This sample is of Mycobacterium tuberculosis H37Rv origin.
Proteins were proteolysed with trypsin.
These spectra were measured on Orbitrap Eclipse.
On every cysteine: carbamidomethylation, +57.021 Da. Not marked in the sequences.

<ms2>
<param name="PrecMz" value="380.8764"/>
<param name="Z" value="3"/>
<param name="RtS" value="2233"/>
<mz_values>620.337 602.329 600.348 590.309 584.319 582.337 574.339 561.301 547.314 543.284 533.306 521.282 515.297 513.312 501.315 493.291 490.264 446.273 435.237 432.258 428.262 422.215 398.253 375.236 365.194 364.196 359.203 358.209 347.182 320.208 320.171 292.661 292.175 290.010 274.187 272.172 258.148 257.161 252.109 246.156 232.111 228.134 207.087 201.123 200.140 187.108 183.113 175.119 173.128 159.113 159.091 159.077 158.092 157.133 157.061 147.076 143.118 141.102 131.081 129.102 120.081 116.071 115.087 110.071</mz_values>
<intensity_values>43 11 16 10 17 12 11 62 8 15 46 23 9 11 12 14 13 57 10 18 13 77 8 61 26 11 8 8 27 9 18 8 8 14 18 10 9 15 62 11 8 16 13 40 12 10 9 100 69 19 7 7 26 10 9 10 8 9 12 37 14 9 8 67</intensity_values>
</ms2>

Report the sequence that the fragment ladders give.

The precursor m/z of 380.8764 at charge 3+ translates to a neutral mass of 1139.607 Da.

y ions read from the C-terminal end; the starting point is water plus a proton (19.018):
y1 175.119: +156.101 = R
y2 274.187: +99.068 = V
y3 375.236: +101.049 = T
y4 446.273: +71.037 = A
y5 533.306: +87.033 = S
y6 620.337: +87.031 = S
Final y -> MH+: 520.28 = residues not identified by this step

The b ladder begins at 1.007 (a proton) and is read from the N-terminus:
b2 252.109: +251.102 = maybe H + N; order not shown
b3 365.194: +113.085 = L/I
b4 422.215: +57.021 = G
b5 521.282: +99.067 = V

Sequence with mass gaps: [251.102 Da]LGVSSATVR. L is written for L/I.

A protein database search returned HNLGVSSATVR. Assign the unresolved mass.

251.102 Da is HN, whose residues add up to 251.102.
The whole peptide comes to 1139.605 Da, against 1139.607 measured.

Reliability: 99%
Fragment matches: y1 at 175.119, b4 at 422.215, internal TV-28 at 173.128, Imm-H at 110.071, b2 at 252.109, y3 at 375.236, y4 at 446.273, y5 at 533.306, y6 at 620.337, internal TV at 201.123, b3-18 at 347.182, y1-17 at 158.092, b3 at 365.194, b5 at 521.282, internal VS-28 at 159.113, y2 at 274.187, internal NL at 228.134, y2-17 at 257.161, a5 at 493.291, y4-18 at 428.262, internal NL-28 at 200.140, internal SA-28 at 131.081, y6-18 at 602.329, internal VS at 187.108, b6-18 at 590.309, y5-18 at 515.297, internal TV-18 at 183.113, y5-18^2+ at 258.148, y3-17 at 358.209, internal SA at 159.077